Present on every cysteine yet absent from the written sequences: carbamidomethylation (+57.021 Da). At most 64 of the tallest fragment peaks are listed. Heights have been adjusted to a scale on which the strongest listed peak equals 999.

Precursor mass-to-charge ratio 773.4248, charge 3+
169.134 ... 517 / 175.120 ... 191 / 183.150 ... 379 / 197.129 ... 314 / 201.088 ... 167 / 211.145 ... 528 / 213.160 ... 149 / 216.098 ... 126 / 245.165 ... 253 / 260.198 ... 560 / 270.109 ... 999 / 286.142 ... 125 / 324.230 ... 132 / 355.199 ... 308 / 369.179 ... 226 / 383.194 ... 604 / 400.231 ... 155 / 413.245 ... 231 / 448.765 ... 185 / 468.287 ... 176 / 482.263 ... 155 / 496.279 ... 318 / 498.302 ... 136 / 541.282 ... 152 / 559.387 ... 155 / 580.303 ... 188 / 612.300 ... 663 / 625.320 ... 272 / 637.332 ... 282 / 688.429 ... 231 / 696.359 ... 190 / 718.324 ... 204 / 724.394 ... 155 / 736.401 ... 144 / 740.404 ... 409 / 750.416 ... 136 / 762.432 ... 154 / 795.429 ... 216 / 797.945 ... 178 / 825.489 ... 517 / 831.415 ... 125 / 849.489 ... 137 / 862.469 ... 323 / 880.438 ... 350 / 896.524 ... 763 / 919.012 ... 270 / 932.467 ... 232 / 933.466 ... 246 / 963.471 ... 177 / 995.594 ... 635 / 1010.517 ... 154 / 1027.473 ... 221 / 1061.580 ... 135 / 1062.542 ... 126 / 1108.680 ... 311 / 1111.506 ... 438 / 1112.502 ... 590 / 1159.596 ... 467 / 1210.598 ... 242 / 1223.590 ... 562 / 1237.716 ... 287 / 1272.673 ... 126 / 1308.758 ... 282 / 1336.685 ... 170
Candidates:
1) VPGDLLEASQAEIVAHESLVLK - firm
Chemical formula: C103H172N26O34 | Explained intensity: 59% | Residues whose order the peaks leave open: G3-D4, S9-Q10, S18-V20, L21-K22
Labelled peaks:
- a(2), 169.134
- b(2), 197.129
- EA internal, 201.088
- IV internal, 213.160
- SQ internal, 216.098
- y(2), 260.198
- PGD internal, 270.109
- GDL internal, 286.142
- b(4), 369.179
- PGDL internal, 383.194
- y(7)^2, 413.245
- y(8)^2, 448.765
- b(5), 482.263
- PGDLL internal, 496.279
- y(9)^2, 498.302
- y(5), 559.387
- PGDLLE internal, 625.320
- y(6), 688.429
- b(7), 724.394
- y(21)^3, 740.404
- y(14)^2, 762.432
- b(8), 795.429
- y(15)^2, 797.945
- y(7), 825.489
- y(16)^2, 862.469
- b(17)^2, 880.438
- y(8), 896.524
- y(17)^2, 919.012
- y(9), 995.594
- b(10), 1010.517
- y(20)^2, 1061.580
- y(10), 1108.680
- b(12), 1210.598
- y(11), 1237.716
- y(12), 1308.758

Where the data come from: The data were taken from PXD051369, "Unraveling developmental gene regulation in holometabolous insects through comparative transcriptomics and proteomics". Biological source: Bombyx mori. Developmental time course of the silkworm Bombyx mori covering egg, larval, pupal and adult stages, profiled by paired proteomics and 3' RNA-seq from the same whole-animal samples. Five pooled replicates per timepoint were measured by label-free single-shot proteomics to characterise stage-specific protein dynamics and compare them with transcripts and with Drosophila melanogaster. Sample details: material: whole animal; time: pupa, day 3 post-pupation; stage: pupa. Enzymatic digestion was performed using trypsin. Tandem mass spectra were obtained on Orbitrap Exploris 480 by means of HCD fragmentation.